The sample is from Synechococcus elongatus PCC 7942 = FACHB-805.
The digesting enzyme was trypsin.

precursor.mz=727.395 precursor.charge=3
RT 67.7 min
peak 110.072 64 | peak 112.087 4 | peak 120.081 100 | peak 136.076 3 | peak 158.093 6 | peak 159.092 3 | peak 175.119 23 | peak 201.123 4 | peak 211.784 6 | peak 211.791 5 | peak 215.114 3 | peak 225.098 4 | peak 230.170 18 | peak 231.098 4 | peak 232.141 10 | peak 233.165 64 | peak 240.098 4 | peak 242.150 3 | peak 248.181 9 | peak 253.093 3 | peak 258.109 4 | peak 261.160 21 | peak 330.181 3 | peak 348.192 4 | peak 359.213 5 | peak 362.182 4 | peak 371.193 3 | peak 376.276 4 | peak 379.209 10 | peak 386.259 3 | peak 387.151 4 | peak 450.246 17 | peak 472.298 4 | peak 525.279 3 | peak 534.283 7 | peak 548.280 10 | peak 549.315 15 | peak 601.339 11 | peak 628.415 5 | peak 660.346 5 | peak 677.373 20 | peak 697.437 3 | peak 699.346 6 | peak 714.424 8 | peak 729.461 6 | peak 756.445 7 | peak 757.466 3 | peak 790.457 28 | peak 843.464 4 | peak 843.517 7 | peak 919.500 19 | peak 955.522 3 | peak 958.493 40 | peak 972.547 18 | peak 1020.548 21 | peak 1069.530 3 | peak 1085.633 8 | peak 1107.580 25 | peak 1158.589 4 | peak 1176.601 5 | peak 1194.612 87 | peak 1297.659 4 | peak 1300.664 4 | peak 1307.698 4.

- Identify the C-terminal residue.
  R (arginine).

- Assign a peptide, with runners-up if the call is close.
  (+229.16)-EIELEDHIENTGVALIR
Est. probability: 99%

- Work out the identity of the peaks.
  y1 (175.119), y6 (628.415), y7 (729.461), y9 (972.547), y10 (1085.633), b1 (359.213), b2 (472.298), b3 (601.339), b4 (714.424), b5 (843.464), b6 (958.493), b7^2 (548.280), y1-17 (158.093), y9-17 (955.522), immonium H (110.072), immonium R-17 (112.087), whole tag (230.170)

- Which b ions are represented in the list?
  b1, b2, b3, b4, b5, b6 and b7.

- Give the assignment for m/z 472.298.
  That peak, m/z 472.298, is b2: the first 2 residues (EI), charge 1+.